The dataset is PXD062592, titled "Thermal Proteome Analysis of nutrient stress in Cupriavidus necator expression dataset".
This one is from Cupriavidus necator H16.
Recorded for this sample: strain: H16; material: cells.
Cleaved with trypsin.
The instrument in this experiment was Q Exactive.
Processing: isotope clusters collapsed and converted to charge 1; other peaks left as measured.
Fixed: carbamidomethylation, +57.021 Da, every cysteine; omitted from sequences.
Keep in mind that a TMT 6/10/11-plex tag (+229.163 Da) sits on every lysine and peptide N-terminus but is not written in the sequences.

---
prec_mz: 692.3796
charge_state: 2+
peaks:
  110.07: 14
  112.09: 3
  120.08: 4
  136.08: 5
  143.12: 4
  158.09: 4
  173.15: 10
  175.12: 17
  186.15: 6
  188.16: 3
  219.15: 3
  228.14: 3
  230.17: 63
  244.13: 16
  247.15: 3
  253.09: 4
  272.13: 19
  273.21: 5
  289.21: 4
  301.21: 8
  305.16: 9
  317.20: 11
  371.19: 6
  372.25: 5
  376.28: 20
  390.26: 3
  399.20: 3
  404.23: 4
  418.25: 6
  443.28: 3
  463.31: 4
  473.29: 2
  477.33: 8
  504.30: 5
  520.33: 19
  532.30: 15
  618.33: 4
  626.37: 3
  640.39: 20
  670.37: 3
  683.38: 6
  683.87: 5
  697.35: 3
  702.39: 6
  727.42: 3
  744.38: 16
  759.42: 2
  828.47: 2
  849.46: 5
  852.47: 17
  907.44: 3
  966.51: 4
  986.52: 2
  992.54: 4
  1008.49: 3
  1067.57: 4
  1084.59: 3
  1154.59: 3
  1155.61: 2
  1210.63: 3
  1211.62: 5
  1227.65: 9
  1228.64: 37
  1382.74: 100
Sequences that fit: {"STNPDYTK": "98%"}
Mods: only the fixed ones
Calculated mass: 1382.7447 Da
Precursor mass error: -0.1 ppm
Backbone bonds with an ion: 6 of 7
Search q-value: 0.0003
Protein: ABC-type transporter, periplasmic component: HAAT family (livK2, Q0K7B6)
Protein positions: 151-158
Organism: Cupriavidus necator
Residues whose order the peaks leave open: P4-D5
Fragment assignments: 136.08: Imm-Y, 230.17: tag ion, 289.21: a1, 317.20: b1, 376.28: y1, 390.26: a2, 418.25: b2, 477.33: y2, 504.30: a3, 532.30: b3, 640.39: y3, 683.38: precursor-18(2+), 683.87: precursor-17(2+), 744.38: b5, 852.47: y5, 907.44: b6, 966.51: y6, 1008.49: b7, 1067.57: y7